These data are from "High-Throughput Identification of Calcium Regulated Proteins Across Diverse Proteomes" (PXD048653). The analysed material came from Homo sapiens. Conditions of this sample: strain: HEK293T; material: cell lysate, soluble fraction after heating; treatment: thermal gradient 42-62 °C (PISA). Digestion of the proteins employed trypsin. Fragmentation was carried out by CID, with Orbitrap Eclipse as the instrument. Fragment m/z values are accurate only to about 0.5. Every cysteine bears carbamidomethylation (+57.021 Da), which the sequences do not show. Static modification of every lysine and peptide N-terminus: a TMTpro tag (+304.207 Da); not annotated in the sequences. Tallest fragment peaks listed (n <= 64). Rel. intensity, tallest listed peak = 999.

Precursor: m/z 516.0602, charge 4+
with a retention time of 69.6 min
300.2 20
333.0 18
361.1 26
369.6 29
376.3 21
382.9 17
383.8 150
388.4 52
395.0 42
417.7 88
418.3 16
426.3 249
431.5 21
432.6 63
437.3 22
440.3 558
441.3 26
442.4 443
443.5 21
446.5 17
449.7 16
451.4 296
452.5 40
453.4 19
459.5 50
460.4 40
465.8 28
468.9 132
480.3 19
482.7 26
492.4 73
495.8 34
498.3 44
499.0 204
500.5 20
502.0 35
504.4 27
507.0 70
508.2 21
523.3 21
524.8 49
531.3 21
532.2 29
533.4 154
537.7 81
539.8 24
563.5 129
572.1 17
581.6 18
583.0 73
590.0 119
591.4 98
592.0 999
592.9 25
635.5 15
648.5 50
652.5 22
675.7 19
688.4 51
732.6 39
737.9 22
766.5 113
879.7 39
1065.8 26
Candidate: AM(ox)ENIGELKK
Estimated probability: 99%
Alternative assignments: none
Modified residues: oxidation on M2 | Molecular formula: C72[13C]21H160N16[15N]6O26S | Error: -0.2 ppm | Source protein: Probable ATP-dependent RNA helicase DDX46 (DDX46, Q7L014) | Protein positions: 178-187 | Protein's organism: Homo sapiens | Measured neutral mass: 2060.212 Da
Ion assignments: 376.3 b1, 383.8 b4^2+, 440.3 b5^2+, 442.4 y2^2+, 451.4 y1, 452.5 y1 isotope, 468.9 b6^2+, 499.0 y3^2+, 523.3 b2, 533.4 b7^2+, 563.5 y4^2+, 590.0 b8^2+, 592.0 y5^2+, 648.5 y6^2+, 652.5 b3, 766.5 b4